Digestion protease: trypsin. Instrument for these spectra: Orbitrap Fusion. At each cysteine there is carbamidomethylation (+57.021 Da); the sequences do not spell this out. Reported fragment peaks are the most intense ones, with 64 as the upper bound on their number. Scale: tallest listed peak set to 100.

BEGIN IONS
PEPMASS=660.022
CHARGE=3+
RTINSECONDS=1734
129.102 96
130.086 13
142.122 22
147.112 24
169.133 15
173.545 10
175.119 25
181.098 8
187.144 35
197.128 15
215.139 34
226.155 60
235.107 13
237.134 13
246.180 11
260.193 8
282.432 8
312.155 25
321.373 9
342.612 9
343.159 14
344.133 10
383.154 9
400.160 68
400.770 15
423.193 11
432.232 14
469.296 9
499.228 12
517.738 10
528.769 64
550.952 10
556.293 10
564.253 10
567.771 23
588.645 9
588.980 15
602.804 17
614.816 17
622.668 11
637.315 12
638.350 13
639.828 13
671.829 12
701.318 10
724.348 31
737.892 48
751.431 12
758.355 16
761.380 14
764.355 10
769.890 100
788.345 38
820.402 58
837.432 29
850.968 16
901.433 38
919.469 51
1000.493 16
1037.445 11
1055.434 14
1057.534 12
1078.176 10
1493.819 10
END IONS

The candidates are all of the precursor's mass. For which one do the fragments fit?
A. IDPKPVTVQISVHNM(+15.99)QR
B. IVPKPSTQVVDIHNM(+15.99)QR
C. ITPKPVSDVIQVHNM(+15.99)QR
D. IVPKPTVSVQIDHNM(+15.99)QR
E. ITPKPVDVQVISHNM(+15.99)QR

Result: E, ITPKPVDVQVISHNM(+15.99)QR.

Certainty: 99%
Fragment matches: 175.12 [y1], 187.14 [a2], 197.13 [b2-H2O], 215.14 [b2], 312.16 [int(PVD)], 343.16 [int(DVQ)], 556.29 [y14+++], 564.25 [y4], 588.65 [y15+++], 588.98 [y15+++ iso1], 637.32 [y5-CH4SO], 638.35 [int(PVDVQV)], 639.83 [y11-CH4SO++], 671.83 [y11++], 701.32 [y5], 724.35 [y6-CH4SO], 737.89 [y13-CH4SO++], 751.43 [b7], 761.38 [y13-NH3++], 769.89 [y13++], 788.35 [y6], 837.43 [y7-CH4SO], 901.43 [y7], 1000.49 [y8]